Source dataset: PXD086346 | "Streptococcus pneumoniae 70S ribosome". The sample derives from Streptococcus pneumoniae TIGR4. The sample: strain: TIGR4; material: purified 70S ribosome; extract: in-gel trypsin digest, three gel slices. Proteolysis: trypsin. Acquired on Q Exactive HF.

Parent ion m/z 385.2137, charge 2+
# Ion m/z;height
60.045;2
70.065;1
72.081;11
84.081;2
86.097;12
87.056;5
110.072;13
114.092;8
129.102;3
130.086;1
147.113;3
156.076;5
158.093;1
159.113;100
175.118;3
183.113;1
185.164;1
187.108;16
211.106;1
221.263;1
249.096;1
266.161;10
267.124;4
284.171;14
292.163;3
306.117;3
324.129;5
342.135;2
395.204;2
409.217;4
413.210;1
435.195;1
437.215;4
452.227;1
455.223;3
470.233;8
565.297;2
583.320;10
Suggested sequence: SVLGEHK - confident, 99%
PTMs: none; Chemical formula: C33H56N10O11; Calculated mass: 768.4130 Da; Explained intensity: 83%; Backbone bonds with an ion: 5 of 6; From protein: Glycerol uptake facilitator protein (SP_1491, A0A0H2UQR5); Neutral mass: 768.413 Da
Fragment ions: 60.045: a1 | 72.081: imm. V | 84.081: imm. K-NH3 | 86.097: imm. L/I | 110.072: imm. H | 129.102: y1-H2O | 130.086: y1-NH3 | 147.113: y1 | 159.113: a2 | 187.108: b2 | 266.161: y2-H2O | 284.171: y2 | 292.163: y5++ | 306.117: internal GEH-H2O | 324.129: internal GEH | 395.204: y3-H2O | 413.210: y3 | 437.215: internal LGEH | 452.227: y4-H2O | 470.233: y4 | 583.320: y5